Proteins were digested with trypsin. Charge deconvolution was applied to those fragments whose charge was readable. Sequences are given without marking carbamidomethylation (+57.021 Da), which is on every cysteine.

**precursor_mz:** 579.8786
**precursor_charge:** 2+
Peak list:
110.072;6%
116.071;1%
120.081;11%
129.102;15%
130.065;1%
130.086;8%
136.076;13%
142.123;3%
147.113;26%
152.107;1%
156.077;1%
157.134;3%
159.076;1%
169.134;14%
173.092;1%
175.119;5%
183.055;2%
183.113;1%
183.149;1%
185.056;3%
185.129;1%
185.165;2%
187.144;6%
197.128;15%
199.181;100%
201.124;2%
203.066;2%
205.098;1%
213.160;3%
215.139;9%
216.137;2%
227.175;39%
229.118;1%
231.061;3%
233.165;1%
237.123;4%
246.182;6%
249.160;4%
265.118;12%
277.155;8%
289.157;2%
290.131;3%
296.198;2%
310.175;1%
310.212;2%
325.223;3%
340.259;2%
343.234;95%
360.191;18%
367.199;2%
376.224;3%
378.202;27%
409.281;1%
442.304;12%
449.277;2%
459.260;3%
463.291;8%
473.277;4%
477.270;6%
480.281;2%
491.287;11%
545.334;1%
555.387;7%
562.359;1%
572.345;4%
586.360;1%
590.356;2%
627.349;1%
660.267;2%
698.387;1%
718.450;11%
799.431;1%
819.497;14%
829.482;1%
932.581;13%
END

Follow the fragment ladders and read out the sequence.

Taking the precursor at m/z 579.8786 with its charge of 2+, we get a neutral mass of 1157.743 Da.

y ions: C-terminus first, starting mass water plus a proton (19.018):
y1 147.113: +128.095 = K
y2 246.182: +99.069 = V
y3 343.234: +97.052 = P
y4 442.304: +99.070 = V
y5 555.387: +113.083 = L/I
y6 718.450: +163.063 = Y
y7 819.497: +101.047 = T
y8 932.581: +113.084 = L/I
From the last y ion up to MH+: 226.17 = maybe L/I + L/I

b series from the N-terminal end, starting value H+ (1.007):
b2 227.175: +226.168 = maybe L/I + L/I
b3 340.259: +113.084 = L/I

Partial sequence: [226.168 Da]LTYLVPVK. I and L are not distinguished.

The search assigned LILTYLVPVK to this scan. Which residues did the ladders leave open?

LI weighs 226.168, for the gap of 226.168.
The peptide's calculated mass is 1157.742 Da.

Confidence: near certain
Fragment assignments: y1-H2O at 129.102 | y1-NH3 at 130.086 | Y immonium at 136.076 | y1 at 147.113 | internal VP-CO at 169.134 | internal LV-CO at 185.165 | internal LT-CO at 187.144 | internal VP at 197.128 | a2 at 199.181 | internal LV at 213.160 | internal LT at 215.139 | b2 at 227.175 | internal TY-CO at 237.123 | y2 at 246.182 | internal YL-CO at 249.160 | internal TY at 265.118 | internal YL at 277.155 | internal VPV at 296.198 | internal LVP at 310.212 | y3-H2O at 325.223 | b3 at 340.259 | y3 at 343.234 | internal LTY-H2O at 360.191 | internal YLV at 376.224 | internal LTY at 378.202 | internal LVPV at 409.281 | y4 at 442.304 | internal YLVP at 473.277 | internal TYLV at 477.270 | internal ILTY at 491.287 | y5 at 555.387 | b5-H2O at 586.360 | y6 at 718.450 | y7 at 819.497 | y8 at 932.581